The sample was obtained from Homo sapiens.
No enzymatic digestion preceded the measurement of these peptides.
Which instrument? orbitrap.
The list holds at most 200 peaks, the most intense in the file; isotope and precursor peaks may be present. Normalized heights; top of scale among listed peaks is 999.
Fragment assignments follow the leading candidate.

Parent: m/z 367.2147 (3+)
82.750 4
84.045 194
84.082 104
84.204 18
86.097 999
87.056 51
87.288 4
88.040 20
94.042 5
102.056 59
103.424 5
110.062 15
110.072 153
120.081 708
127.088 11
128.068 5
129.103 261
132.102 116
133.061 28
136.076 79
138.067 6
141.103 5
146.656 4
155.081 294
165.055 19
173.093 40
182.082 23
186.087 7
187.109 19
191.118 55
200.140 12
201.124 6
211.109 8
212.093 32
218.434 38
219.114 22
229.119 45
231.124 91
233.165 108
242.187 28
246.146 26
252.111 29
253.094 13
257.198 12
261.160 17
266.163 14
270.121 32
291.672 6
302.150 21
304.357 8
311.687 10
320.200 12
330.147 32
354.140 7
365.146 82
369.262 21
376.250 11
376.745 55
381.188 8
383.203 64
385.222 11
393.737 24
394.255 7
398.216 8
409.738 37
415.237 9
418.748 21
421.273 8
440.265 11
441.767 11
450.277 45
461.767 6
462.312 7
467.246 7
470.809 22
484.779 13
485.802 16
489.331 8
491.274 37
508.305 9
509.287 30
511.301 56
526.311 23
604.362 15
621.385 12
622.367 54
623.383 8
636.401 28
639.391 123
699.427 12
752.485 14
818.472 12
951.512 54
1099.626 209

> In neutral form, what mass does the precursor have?
Using (m/z − 1.00728) × 3, the mass is 1098.622 Da.

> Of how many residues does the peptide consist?
The peptide is 9 residues long.

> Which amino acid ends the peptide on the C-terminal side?
Leucine or isoleucine, i.e. L/I.

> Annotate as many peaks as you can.
132.102 is y1 +L, 246.146 is y2 +N, 383.203 is y3 +H, 511.301 is y4 +K, 639.391 is y5 +K, 320.200 is y5^2, 752.485 is y6 +L, 376.745 is y6^2, 450.277 is y7^2 +F, 485.802 is y8^2 +A, 484.779 is b8^2, 229.119 is y2-17, 622.367 is y5-17, 311.687 is y5-17^2, 441.767 is y7-17^2, 330.147 is b3-18, 699.427 is b6-18, 418.748 is b7-18^2, 951.512 is b8-17, 102.056 is a1, 173.093 is a2, 1099.626 is precursor, 191.118 is AF-28 internal, 219.114 is AF internal, 233.165 is FL-28 internal, 242.187 is LK internal, 252.111 is HN internal, 257.198 is KK internal, 261.160 is FL internal, 266.163 is KH internal, 394.255 is KKH internal, 84.045 is imm. E-18, 84.082 is imm. K-17, 86.097 is imm. L/I, 87.056 is imm. N, 110.072 is imm. H, 120.081 is imm. F

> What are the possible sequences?
EAFLKKHNL
Estimated confidence: very high

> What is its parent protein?
Dihydrolipoyllysine-residue succinyltransferase component of 2-oxoglutarate dehydrogenase complex, mitochondrial (DLST, P36957), residues 268 to 276.

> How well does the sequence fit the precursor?
The theoretical value, m/z 367.2135, yields a relative error of +3.4 ppm.

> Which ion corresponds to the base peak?
The signal at m/z 86.097 is annotated imm. L/I: the immonium ion of leucine or isoleucine.

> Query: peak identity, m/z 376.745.
The peak at m/z 376.745 belongs to y6^2, i.e. the last 6 residues (LKKHNL), charge 2+.